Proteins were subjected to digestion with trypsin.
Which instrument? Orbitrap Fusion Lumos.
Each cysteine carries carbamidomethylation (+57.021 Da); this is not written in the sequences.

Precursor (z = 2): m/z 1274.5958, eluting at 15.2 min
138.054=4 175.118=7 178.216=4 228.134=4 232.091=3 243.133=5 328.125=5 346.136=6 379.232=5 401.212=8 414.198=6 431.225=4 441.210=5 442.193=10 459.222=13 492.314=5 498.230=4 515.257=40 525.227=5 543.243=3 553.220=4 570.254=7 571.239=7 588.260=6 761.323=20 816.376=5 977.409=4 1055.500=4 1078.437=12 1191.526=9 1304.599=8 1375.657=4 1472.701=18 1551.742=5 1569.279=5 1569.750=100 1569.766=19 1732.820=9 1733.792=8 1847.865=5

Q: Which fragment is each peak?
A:
175.118	y1
401.212	y3
515.257	y4
761.323	y6
977.409	y8
1078.437	y9
1191.526	y10
1304.599	y11
1375.657	y12
1472.701	y13
1569.750	y14
1732.820	y15
1847.865	y16
232.091	b3
346.136	b4
459.222	b5
588.260	b6
816.376	b8
498.230	y4-NH3
1551.742	y14-H2O
328.125	b4-H2O
441.210	b5-H2O
442.193	b5-NH3
570.254	b6-H2O
571.239	b6-NH3
431.225	a5
228.134	int(NL)
243.133	int(LE)
379.232	int(PPAL)
492.314	int(PPALL)

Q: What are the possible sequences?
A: SGSNLELDYPPALLTTDMDNPER 99%

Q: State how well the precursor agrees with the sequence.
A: Expected m/z 1274.5972; deviation -1.1 ppm.